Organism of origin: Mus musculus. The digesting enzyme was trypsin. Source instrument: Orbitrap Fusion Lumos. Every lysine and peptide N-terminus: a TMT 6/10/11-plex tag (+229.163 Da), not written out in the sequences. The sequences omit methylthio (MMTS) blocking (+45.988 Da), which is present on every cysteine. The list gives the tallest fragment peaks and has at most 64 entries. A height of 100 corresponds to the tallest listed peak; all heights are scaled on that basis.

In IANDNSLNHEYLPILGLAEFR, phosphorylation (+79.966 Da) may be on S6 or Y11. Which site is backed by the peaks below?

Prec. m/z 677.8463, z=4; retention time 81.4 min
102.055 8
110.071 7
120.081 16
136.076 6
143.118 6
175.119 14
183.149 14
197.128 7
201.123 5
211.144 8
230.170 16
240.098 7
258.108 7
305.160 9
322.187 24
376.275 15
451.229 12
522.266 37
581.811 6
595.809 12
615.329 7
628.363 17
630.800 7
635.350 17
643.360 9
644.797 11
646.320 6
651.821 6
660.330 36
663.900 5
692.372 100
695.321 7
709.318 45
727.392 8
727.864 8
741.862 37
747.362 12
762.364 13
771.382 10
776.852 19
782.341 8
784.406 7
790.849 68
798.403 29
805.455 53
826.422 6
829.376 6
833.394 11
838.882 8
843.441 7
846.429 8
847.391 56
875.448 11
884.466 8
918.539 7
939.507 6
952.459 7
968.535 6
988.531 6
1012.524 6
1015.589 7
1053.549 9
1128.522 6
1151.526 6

site: S6 | peptide: IANDNS(+79.97)LNHEYLPILGLAEFR. S6, not Y11, is consistent with b9++ at 644.797, b10++ at 709.318 and b8 at 1151.526.

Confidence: 99%
Annotated peaks: 102.055 immonium E, 110.071 immonium H, 120.081 immonium F, 136.076 immonium Y, 175.119 y1, 183.149 internal LP-CO, 211.144 internal LP, 230.170 intact tag, 305.160 y2-NH3, 322.187 y2, 451.229 y3, 522.266 y4, 595.809 b9-H3PO4++, 635.350 y5, 643.360 b4, 644.797 b9++, 660.330 b10-H3PO4++, 692.372 y6, 709.318 b10++, 741.862 b11-H3PO4++, 782.341 b11-NH3++, 790.849 b11++, 798.403 b12-H3PO4++, 805.455 y7, 826.422 b6-H3PO4, 838.882 b12-NH3++, 847.391 b12++, 884.466 y15-NH3++, 918.539 y8, 939.507 b7-H3PO4, 952.459 b14++, 988.531 b16-H3PO4++, 1015.589 y9, 1053.549 b8-H3PO4, 1151.526 b8